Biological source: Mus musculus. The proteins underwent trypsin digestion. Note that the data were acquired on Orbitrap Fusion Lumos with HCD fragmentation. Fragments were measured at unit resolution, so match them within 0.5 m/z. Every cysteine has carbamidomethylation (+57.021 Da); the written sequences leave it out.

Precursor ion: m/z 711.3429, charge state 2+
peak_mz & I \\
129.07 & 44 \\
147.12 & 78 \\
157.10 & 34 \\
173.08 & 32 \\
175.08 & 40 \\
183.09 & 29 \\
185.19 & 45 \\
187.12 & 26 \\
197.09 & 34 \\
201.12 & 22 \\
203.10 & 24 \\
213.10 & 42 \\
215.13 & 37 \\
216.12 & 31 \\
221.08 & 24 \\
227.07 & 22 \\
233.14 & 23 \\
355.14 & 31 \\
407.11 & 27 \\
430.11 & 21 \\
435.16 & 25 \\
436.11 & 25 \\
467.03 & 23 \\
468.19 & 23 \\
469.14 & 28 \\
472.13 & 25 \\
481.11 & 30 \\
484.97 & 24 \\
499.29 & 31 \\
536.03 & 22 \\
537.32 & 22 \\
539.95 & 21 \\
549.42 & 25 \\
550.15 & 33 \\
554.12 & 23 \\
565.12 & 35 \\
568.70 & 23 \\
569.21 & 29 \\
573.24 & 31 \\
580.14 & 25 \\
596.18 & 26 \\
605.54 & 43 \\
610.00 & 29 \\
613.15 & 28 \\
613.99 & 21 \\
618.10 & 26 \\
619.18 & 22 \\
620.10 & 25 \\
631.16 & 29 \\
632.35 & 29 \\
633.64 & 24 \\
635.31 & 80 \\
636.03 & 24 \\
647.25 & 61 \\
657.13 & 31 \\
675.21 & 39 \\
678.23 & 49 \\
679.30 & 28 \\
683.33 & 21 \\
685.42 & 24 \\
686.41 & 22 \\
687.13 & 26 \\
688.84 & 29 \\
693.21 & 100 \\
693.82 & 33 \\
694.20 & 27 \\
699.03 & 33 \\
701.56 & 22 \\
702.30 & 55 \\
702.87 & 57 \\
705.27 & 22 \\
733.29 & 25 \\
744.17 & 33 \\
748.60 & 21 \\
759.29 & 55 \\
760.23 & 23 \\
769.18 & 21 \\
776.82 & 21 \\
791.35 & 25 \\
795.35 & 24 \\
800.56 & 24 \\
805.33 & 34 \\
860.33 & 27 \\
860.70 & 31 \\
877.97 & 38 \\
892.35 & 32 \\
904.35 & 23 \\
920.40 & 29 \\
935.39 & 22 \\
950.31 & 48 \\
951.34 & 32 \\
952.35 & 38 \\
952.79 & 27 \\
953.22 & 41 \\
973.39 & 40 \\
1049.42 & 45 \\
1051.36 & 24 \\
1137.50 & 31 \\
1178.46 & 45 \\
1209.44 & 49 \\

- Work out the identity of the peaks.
  y1 +R: 175.08
y3 +TC: 436.11
y4 +E: 565.12
y5 +L: 678.23
y6 +L: 791.35
y7 +E: 920.40
y8 +E: 1049.42
y9 +C: 1209.44
b2 +VL: 213.10
b5 +CEE: 631.16
b3-H2O: 355.14
b5-H2O: 613.15
a2: 185.19
p-H2O 2+: 702.30
y5 M+1: 679.30

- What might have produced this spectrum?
  VLCEELLETCR, probability 0.99

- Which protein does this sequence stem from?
  Zinc finger FYVE domain-containing protein 26 (Zfyve26, Q5DU37), residues 232 to 242.

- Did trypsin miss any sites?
  Zero.